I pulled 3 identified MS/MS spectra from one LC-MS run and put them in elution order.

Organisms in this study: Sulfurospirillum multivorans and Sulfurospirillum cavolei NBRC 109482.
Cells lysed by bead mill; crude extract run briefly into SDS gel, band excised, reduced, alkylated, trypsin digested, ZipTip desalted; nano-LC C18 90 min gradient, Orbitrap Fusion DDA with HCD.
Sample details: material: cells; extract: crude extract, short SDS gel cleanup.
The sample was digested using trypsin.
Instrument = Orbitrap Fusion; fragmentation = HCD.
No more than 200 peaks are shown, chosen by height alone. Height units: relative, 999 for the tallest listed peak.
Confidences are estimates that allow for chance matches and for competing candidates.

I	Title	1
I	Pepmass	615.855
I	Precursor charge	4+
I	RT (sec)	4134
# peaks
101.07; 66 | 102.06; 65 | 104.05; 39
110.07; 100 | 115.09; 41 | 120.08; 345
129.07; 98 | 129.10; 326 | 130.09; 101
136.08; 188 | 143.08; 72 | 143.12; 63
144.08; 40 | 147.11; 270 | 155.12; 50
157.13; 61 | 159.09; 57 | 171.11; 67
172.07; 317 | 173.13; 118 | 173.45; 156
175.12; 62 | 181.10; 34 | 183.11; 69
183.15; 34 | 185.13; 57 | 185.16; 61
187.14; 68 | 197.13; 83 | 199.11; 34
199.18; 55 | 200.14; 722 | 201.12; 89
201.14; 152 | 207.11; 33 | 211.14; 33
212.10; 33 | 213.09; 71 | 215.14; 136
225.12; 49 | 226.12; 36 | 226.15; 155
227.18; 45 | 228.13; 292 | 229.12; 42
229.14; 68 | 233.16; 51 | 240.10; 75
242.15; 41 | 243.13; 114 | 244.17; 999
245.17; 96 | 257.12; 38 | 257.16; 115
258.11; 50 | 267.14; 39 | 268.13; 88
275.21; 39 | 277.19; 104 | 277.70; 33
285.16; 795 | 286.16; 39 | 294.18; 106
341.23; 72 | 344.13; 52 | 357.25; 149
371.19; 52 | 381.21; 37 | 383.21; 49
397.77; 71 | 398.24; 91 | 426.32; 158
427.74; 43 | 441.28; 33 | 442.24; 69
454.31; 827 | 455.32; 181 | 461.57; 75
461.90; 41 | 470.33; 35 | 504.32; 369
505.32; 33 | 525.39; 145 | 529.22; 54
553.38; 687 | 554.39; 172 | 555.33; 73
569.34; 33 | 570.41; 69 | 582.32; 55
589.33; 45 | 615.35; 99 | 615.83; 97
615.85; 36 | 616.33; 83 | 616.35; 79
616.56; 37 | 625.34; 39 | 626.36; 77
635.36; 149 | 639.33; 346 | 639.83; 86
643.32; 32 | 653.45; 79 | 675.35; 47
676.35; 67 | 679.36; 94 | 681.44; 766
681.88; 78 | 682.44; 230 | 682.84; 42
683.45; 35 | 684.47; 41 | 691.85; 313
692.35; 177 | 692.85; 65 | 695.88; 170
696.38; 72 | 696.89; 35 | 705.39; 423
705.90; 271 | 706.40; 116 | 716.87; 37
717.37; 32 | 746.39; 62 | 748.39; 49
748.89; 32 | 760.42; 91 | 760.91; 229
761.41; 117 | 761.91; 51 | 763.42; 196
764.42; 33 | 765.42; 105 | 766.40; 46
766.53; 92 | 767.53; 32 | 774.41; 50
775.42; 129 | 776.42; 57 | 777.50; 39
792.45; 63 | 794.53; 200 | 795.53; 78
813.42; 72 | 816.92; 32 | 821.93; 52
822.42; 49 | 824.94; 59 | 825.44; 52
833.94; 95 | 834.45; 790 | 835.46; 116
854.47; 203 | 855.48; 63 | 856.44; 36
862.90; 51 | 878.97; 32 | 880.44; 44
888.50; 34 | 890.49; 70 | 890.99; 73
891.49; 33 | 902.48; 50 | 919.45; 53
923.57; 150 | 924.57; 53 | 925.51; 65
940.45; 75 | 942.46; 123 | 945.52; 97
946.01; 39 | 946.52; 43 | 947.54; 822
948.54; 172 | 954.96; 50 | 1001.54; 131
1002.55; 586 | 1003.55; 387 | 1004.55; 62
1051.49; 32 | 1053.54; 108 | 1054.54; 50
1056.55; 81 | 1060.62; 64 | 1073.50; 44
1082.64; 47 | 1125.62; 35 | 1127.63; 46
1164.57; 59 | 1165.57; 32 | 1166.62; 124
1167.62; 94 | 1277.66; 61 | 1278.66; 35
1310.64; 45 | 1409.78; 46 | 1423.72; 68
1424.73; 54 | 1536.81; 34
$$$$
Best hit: RLAIVQLEQPTEHNFTLIIPK
Confidence: confident, 99%
Modifications: none
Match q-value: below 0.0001
Labelled peaks: Q immonium at 101.07 | E immonium at 102.06 | H immonium at 110.07 | F immonium at 120.08 | y1-H2O at 129.10 | y1-NH3 at 130.09 | y1 at 147.11 | y2-H2O at 226.15 | y2 at 244.17 | y2 isotope at 245.17 | b5++ at 277.19 | b5++ isotope at 277.70 | b3 at 341.23 | y3 at 357.25 | int QLE at 371.19 | b7++ at 397.77 | a4 at 426.32 | b4 at 454.31 | b4 isotope at 455.32 | y4 at 470.33 | a5 at 525.39 | b5 at 553.38 | b5 isotope at 554.39 | prec++++ at 615.85 | a6 at 653.45 | b6 at 681.44 | b6 isotope at 682.44 | b6 2nd isotope at 683.45 | y6 at 684.47 | y12++ at 705.39 | y12++ isotope at 705.90 | y12++ 2nd isotope at 706.40 | y13-H2O++ at 760.42 | y13-NH3++ at 760.91 | y13-NH3++ isotope at 761.41 | y13-NH3++ 2nd isotope at 761.91 | a7 at 766.53 | a7 isotope at 767.53 | b7-NH3 at 777.50 | b7 at 794.53 | b7 isotope at 795.53 | y14-H2O++ at 824.94 | y14-H2O++ isotope at 825.44 | y14++ at 833.94 | y15++ at 890.49 | y15++ isotope at 890.99 | y15++ 2nd isotope at 891.49 | b8 at 923.57 | b8 isotope at 924.57 | y16-NH3++ at 946.01 | y9 at 1082.64 | y12 at 1409.78
Apparently also in the isolation window: NGLLAQMPLFK/2 at m/z 616.35, with b2 at 172.07 | b3 at 285.16 | y2 at 294.18 | b4 at 398.24 | y4 at 504.32 | y5 at 635.36 | y6 at 763.42 | y7 at 834.45 | y8 at 947.54 | y9 at 1060.62

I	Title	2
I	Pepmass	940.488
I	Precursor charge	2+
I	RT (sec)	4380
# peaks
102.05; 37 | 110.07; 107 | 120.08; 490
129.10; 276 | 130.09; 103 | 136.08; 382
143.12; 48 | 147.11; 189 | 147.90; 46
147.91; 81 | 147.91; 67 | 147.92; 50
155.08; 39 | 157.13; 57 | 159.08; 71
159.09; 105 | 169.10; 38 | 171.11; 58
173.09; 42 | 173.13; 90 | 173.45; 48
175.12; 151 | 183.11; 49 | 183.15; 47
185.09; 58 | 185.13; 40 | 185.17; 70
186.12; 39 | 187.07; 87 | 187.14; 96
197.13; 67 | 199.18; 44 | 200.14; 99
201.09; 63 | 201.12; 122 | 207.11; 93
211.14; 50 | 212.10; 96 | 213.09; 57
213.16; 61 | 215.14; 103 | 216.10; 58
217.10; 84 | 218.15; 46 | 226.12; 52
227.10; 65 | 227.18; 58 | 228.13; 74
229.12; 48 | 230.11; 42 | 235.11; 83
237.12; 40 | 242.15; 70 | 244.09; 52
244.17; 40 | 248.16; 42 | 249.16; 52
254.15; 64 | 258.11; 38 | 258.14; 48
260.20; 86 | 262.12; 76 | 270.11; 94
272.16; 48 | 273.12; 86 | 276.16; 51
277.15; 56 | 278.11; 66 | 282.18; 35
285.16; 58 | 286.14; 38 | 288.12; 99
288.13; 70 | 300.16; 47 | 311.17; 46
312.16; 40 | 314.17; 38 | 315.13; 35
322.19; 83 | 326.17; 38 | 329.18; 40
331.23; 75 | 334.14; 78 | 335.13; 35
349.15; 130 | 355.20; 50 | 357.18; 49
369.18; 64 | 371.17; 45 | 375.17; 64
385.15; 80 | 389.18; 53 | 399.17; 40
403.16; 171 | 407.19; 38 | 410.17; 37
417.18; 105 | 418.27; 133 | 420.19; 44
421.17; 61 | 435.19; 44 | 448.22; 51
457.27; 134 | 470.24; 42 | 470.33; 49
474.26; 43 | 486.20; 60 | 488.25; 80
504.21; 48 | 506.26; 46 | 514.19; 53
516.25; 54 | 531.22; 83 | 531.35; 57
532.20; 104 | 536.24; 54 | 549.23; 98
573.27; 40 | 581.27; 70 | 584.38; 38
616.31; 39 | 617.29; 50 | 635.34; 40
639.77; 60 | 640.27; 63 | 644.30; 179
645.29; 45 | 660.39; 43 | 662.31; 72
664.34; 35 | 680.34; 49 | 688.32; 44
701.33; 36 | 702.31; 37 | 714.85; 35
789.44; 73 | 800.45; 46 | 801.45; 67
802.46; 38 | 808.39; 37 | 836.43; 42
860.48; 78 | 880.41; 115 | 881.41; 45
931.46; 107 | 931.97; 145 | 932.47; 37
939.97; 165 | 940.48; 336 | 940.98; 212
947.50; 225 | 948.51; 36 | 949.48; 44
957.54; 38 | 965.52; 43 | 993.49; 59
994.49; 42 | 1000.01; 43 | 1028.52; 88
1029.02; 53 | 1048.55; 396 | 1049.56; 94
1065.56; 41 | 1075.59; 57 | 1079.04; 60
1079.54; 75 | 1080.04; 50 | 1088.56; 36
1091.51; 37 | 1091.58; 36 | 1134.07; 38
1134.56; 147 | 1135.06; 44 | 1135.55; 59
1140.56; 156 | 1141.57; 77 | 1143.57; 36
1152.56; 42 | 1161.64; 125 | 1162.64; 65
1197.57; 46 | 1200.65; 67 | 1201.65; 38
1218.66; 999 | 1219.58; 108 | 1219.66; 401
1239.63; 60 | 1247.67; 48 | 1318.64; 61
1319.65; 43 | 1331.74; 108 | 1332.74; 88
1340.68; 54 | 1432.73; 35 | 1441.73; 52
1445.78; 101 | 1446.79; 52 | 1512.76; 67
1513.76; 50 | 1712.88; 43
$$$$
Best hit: EASFNIGLTSAEELSALK
Confidence: confident, 99%
Modifications: none
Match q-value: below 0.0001
Labelled peaks: a1 at 102.05 | F immonium at 120.08 | y1-H2O at 129.10 | y1-NH3 at 130.09 | int IG-CO at 143.12 | y1 at 147.11 | int AL-CO at 157.13 | int AS at 159.08 | int IG at 171.11 | a2 at 173.09 | int LS-CO at 173.13 | int LS-H2O at 183.11 | int AL at 185.13 | int NI-CO at 200.14 | b2 at 201.09 | int LS at 201.12 | int SF-CO at 207.11 | int SF-H2O at 217.10 | int NI at 228.13 | int SF at 235.11 | y2 at 260.20 | int FN at 262.12 | b3-H2O at 270.11 | int NIG at 285.16 | b3 at 288.12 | y3 at 331.23 | int SFN at 349.15 | a4 at 407.19 | b4-H2O at 417.18 | y4 at 418.27 | int ASFN at 420.19 | b4 at 435.19 | y9++ at 474.26 | b5-H2O at 531.22 | y5 at 531.35 | b5-NH3 at 532.20 | b5 at 549.23 | b6-H2O at 644.30 | b6-NH3 at 645.29 | y6 at 660.39 | b6 at 662.31 | b7-H2O at 701.33 | b7-NH3 at 702.31 | y7 at 789.44 | y8 at 860.48 | prec-NH3++ at 931.97 | prec-NH3++ isotope at 932.47 | y9 at 947.50 | y9 isotope at 948.51 | y10 at 1048.55 | y10 isotope at 1049.56 | y11 at 1161.64 | y11 isotope at 1162.64 | y12-H2O at 1200.65 | y12-H2O isotope at 1201.65 | y12 at 1218.66 | y12 isotope at 1219.66 | y13 at 1331.74 | y13 isotope at 1332.74 | y14 at 1445.78 | y14 isotope at 1446.79
Apparently also in the isolation window: LTGTWGDIGTSSFYPPHHMTMGEGGATYTDNPLLK/4 at m/z 938.94, with b2 at 215.14 | b3 at 272.16 | y4 at 470.33 | y5 at 584.38 | b6 at 616.31 | y7 at 800.45

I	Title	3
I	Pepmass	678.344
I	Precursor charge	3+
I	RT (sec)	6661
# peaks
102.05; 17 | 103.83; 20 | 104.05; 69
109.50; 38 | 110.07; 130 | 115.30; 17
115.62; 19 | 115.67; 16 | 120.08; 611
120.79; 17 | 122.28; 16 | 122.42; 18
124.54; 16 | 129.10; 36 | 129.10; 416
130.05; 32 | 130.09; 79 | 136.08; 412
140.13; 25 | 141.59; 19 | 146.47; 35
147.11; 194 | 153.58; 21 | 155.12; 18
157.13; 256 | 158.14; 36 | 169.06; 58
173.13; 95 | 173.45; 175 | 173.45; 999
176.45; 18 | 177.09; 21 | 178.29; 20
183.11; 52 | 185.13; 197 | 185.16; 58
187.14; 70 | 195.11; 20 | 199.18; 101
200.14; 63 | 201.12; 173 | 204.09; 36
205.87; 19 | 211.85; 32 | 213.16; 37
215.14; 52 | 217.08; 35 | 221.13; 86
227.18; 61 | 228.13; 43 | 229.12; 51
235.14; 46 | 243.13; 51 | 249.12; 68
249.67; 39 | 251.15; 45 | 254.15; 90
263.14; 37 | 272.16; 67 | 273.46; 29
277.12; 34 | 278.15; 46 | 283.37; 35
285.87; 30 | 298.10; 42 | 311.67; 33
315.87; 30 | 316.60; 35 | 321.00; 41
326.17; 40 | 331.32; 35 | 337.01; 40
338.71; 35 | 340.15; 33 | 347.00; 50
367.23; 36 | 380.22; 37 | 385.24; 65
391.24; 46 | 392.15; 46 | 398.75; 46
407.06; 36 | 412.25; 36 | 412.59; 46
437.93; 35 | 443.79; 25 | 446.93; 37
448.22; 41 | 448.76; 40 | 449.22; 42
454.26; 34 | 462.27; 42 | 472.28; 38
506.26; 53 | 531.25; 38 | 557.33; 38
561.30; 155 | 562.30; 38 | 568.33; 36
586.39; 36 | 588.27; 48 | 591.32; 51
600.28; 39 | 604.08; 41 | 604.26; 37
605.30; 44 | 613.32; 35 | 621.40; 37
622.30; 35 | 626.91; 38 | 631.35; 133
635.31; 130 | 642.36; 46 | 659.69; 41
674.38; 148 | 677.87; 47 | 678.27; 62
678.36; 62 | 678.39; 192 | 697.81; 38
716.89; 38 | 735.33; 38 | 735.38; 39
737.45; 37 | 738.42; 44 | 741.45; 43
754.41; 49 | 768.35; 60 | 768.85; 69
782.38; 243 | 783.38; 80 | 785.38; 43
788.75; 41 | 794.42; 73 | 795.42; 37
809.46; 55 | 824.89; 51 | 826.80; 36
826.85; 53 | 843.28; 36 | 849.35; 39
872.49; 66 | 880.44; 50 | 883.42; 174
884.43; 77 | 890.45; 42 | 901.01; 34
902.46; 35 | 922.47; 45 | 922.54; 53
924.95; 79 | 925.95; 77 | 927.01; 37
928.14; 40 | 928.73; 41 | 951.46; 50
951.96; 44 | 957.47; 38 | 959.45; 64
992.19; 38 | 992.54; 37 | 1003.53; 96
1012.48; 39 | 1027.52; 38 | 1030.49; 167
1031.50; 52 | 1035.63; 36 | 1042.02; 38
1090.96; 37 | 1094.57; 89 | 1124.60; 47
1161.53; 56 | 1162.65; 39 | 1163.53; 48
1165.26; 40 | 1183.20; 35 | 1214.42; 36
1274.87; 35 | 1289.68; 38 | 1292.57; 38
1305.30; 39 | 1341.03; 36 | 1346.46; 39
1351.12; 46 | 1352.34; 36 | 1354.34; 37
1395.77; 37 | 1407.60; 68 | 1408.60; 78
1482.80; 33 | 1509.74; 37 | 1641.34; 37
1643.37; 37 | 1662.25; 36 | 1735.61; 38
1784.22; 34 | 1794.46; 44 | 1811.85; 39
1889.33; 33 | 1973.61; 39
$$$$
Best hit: LASIIKDMMFTFEDIMK
Confidence: confident, 99%
Modifications: none
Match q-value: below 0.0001
Labelled peaks: E immonium at 102.05 | M immonium at 104.05 | F immonium at 120.08 | y1-H2O at 129.10 | y1-NH3 at 130.09 | y1 at 147.11 | a2 at 157.13 | a2 isotope at 158.14 | b2 at 185.13 | b3-H2O at 254.15 | b3 at 272.16 | y2 at 278.15 | b4-H2O at 367.23 | b4 at 385.24 | y3 at 391.24 | int FED at 392.15 | y4 at 506.26 | y5 at 635.31 | b7 at 741.45 | y12++ at 768.35 | y12++ isotope at 768.85 | y6 at 782.38 | y6 isotope at 783.38 | y13++ at 824.89 | b8 at 872.49 | y7 at 883.42 | y7 isotope at 884.43 | y15++ at 924.95 | y16-H2O++ at 951.46 | y16-H2O++ isotope at 951.96 | b9 at 1003.53 | y8-H2O at 1012.48 | y8 at 1030.49 | y8 isotope at 1031.50 | y9 at 1161.53 | y10 at 1292.57 | y11 at 1407.60 | y11 isotope at 1408.60 | b13-H2O at 1509.74